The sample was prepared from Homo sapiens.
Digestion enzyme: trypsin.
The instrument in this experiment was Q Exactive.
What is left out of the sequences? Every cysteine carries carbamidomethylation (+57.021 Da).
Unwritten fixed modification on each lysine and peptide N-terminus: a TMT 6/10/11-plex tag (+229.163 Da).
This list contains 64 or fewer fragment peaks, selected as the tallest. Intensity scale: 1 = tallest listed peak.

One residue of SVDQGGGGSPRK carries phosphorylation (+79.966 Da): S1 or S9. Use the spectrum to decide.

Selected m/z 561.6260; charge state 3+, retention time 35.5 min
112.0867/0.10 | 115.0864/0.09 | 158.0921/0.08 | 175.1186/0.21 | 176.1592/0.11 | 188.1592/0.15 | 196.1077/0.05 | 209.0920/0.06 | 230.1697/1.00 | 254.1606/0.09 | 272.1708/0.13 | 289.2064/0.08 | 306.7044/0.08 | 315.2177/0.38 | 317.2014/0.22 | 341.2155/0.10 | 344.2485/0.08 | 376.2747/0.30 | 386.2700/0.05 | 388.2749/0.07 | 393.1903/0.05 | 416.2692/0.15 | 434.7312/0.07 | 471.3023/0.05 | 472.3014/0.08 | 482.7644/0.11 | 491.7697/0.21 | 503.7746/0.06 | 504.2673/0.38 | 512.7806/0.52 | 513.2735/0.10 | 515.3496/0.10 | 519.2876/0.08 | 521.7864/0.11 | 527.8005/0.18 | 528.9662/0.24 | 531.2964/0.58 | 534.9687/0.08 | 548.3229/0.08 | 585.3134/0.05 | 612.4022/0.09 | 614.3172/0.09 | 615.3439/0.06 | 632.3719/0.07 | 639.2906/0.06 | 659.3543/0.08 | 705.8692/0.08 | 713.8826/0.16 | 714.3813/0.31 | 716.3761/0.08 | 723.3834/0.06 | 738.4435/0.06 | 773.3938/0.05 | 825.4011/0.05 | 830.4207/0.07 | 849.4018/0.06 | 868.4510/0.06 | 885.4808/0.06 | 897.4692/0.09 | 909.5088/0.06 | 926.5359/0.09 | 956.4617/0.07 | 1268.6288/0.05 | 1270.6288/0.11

The site turns out to be S9: SVDQGGGGS[+79.9663]PRK. Judged by b1 at 317.2014, b2 at 416.2692 and b3 at 531.2964, the fit is to S9 and not to S1.

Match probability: 99%
Assignments: 230.1697 -> cleaved tag, 531.2964 -> b3, 315.2177 -> y3^2, 376.2747 -> y1, 528.9662 -> precursor-98^3, 317.2014 -> b1, 527.8005 -> y9-98^2, 416.2692 -> b2, 112.0867 -> imm(R-17), 515.3496 -> y2-17, 612.4022 -> y3-17, 926.5359 -> y8-98, 289.2064 -> a1, 659.3543 -> b4, 716.3761 -> b5, 306.7044 -> y3-17^2, 956.4617 -> b9-98, 388.2749 -> a2, 830.4207 -> b7, 773.3938 -> b6, 585.3134 -> y10-98^2